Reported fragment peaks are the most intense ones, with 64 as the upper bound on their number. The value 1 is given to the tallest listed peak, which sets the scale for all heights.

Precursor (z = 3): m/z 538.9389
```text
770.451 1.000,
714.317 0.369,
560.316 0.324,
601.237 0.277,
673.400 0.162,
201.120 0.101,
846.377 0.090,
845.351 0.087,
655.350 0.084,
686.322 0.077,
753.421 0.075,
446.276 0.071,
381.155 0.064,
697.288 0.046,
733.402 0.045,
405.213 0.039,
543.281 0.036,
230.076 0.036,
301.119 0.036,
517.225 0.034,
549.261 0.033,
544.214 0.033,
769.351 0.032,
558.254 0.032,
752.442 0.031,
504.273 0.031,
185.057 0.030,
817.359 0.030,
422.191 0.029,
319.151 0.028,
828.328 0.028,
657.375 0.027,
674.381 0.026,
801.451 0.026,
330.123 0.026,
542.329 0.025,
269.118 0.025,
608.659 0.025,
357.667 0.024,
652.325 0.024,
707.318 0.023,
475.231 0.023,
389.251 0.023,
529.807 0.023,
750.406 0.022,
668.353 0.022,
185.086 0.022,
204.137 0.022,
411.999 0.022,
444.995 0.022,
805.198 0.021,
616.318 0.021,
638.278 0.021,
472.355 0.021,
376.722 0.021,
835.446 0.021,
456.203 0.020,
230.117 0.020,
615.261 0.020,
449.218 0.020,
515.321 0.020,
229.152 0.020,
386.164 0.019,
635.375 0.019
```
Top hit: HENYGLMPLNGTLR
Confidence: 99%
Elemental formula: C70H111N21O21S; Bonds covered: 9 of 13; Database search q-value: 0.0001; Organism: Rattus norvegicus; Precursor neutral mass: 1613.795 Da; Order taken from the database: H1-N3, T12-R14
Peak identities: 389.251 y3 | 446.276 y4 | 560.316 y5 | 673.400 y6 | 770.451 y7 | 381.155 b3 | 544.214 b4 | 601.237 b5 | 301.119 b5++ | 714.317 b6 | 357.667 b6++ | 845.351 b7 | 543.281 y5-NH3 | 752.442 y7-H2O | 753.421 y7-NH3 | 376.722 y7-H2O++ | 697.288 b6-NH3 | 828.328 b7-NH3 | 686.322 a6

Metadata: This one is from Rattus norvegicus. Conditions of this sample: strain: Sprague-Dawley; material: liver tissue. Enzymatic digestion was performed using trypsin. The instrument used was impact II.